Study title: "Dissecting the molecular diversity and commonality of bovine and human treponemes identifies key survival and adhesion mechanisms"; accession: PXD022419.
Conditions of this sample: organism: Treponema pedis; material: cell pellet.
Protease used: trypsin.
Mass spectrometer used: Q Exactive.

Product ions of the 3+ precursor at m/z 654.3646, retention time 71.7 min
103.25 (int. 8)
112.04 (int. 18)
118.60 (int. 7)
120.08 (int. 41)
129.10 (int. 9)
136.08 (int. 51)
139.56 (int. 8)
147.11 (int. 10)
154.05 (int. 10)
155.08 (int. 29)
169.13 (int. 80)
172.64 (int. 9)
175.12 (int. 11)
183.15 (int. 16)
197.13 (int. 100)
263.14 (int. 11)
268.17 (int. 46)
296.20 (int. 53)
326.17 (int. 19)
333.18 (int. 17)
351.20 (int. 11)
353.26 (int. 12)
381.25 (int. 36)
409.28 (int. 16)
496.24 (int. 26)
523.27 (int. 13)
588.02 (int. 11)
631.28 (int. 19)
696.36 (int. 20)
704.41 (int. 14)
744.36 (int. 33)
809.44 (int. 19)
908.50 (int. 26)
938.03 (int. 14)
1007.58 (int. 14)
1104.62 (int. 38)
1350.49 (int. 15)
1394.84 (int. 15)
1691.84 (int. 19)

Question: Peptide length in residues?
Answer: Peptide length = 18 residues.

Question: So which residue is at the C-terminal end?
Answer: Lysine (K)

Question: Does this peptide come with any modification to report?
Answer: Yes, the peptide carries oxidation on M2.

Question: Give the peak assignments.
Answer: y1-18 = 129.10, imm(Y) = 136.08, y1 = 147.11, internal PGL = 268.17, internal PVV = 296.20, y3 = 333.18, internal PGLI = 381.25, internal IPVV = 409.28, y4 = 496.24, b6 = 631.28, y6 = 696.36, b7 = 744.36, y7 = 809.44, y8 = 908.50, y9 = 1007.58

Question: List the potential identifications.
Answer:
#1 SM[Oxidation]EPGLIIPVVITVYADK | near certain

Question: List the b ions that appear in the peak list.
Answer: b6 and b7.

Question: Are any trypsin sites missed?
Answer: None present.